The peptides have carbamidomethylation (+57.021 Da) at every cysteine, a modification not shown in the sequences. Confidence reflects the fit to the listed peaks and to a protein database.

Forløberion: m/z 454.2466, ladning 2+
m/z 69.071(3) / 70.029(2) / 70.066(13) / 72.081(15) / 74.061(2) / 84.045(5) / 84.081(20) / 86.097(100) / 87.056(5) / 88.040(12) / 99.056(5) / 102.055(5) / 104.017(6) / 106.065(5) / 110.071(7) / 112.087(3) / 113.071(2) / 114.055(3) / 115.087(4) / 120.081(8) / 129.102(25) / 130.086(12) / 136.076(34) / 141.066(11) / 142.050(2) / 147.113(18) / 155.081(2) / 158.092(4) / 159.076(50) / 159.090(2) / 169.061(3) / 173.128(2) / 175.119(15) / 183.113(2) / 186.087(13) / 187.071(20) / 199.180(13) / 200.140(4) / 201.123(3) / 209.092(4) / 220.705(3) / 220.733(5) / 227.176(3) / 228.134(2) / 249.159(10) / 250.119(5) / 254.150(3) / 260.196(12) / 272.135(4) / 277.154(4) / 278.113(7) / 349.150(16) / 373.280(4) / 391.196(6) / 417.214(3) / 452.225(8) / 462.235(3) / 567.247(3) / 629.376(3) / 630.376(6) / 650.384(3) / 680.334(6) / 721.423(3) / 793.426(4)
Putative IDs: {"DAANYILK": "confident, 98%"}
Modified residues: none
Calculated mass: 906.4811 Da
Precursor mass error: -2.7 ppm
Bonds covered: 5 of 7
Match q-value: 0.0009
Protein: Plasmodium RESA N-terminal domain-containing protein (PF3D7_0401800, Q8I207)
Position in protein: 348-355
Species: Plasmodium falciparum
Neutral mass: 906.479 Da
Order not fixed by the main ion series: D1-A2, N4-Y5
Fragment matches:
84.081  imm K-NH3
86.097  imm L/I
87.056  imm N
88.040  a1
129.102  y1-H2O
130.086  y1-NH3
136.076  imm Y
147.113  y1
158.092  int(AN-CO)
159.076  a2
169.061  b2-H2O
186.087  int(AN)
187.071  b2
199.180  int(IL-CO)
227.176  int(IL)
249.159  int(YI-CO)
250.119  int(NY-CO)
260.196  y2
277.154  int(YI)
278.113  int(NY)
349.150  int(ANY)
373.280  y3
391.196  int(NYI)
462.235  int(ANYI)
650.384  y5
721.423  y6

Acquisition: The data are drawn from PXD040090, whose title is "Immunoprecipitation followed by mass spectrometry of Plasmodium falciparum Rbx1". The sample originates from Plasmodium falciparum 3D7. The sample: genotype: episomal PfRbx1-myc expression; treatment: Myc-Trap immunoprecipitation; extract: anti-Myc immunoprecipitate eluate. Protease for the digest: trypsin. The measurements used Q Exactive HF as the mass spectrometer and HCD for fragmentation.